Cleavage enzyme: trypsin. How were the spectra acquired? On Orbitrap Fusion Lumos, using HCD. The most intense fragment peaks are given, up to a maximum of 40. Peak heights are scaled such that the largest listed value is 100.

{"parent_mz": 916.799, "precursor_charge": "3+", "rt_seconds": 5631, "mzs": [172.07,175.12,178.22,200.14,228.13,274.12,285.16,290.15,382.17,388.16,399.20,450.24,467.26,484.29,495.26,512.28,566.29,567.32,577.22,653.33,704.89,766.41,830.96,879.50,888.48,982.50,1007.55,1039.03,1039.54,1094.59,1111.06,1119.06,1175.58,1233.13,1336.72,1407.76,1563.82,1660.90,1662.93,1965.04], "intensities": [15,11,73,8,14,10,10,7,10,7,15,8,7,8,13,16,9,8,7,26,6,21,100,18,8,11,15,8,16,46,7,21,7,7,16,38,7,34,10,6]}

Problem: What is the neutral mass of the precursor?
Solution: Computed: 2747.375 Da. Method: (m/z − 1.00728) × 3.

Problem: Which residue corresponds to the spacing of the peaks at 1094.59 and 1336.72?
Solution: gap=242.13; residue=lysine (K) with a diglycine remnant of ubiquitin; residue mass=242.14

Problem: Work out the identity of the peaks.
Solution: 175.12: y1+ +R, 290.15: y2+ +D, 566.29: y4+ +YI, 653.33: y5+ +S, 766.41: y6+ +L, 879.50: y7+ +L, 1007.55: y8+ +Q, 1094.59: y9+ +S, 1336.72: y10+ +K(+114.04), 1407.76: y11+ +A, 1660.90: y14+ +PGV, 830.96: y14++, 888.48: y15++ +D, 982.50: y17++ +MG, 1039.03: y18++ +L, 1119.06: y19++ +C(+57.02), 172.07: b2+ +GN, 285.16: b3+ +I, 399.20: b4+ +N, 512.28: b5+ +I, 382.17: b4-NH3+, 495.26: b5-NH3+, 1039.54: b19-H2O++, 200.14: NI-CO internal, 228.13: NI internal, 274.12: IC(+57.02) internal, 388.16: NIC(+57.02) internal

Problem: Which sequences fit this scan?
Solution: GNINIC(+57.02)LMGDPGVAK(+114.04)SQLLSYIDR - 0.99

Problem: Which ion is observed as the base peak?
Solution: The annotation at m/z 830.96 is y14++, which stands for the last 14 residues (PGVAKSQLLSYIDR), charge 2+.

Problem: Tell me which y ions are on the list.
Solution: y1, y2, y4, y5, y6, y7, y8, y9, y10, y11, y14, y15, y17, y18 and y19.